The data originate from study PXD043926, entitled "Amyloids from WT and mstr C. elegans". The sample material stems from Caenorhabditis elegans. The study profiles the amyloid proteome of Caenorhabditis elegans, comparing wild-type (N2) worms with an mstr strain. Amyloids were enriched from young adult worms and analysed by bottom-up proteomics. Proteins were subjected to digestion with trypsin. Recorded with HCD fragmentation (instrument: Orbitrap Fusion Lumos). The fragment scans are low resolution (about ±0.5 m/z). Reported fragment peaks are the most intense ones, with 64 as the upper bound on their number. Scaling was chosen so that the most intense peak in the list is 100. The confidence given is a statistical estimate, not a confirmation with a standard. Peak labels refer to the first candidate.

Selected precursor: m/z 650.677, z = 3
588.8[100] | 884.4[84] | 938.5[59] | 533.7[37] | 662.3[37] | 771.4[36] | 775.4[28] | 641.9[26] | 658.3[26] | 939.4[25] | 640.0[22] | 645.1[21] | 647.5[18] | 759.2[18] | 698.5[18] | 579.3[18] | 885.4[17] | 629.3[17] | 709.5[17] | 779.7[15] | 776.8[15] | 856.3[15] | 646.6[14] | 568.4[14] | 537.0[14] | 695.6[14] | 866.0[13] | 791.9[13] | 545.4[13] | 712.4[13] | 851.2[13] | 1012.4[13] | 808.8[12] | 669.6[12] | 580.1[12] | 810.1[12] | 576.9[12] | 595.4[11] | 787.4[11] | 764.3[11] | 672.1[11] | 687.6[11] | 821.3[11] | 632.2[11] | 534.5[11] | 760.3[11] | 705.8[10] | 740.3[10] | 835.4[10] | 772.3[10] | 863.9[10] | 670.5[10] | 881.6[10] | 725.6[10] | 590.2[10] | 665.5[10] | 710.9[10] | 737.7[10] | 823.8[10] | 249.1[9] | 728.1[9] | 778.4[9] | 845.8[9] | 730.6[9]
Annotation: y6 at 662.3, y7 at 775.4, y8 at 938.5, y9^2 at 533.7, b6 at 658.3, b7 at 771.4, b8 at 884.4, b12^2 at 709.5, b13^2 at 759.2, b10^2 or y15^3 at 588.8, b7+i at 772.3, b8+i at 885.4, y8+i at 939.4
Sequence: ADERADLIKYIEVESAK
Confidence: almost certain
Modifications: none; Calculated mass: 1949.0106 Da; Cleavages seen: 8 of 16; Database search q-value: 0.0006; Protein's organism: Caenorhabditis elegans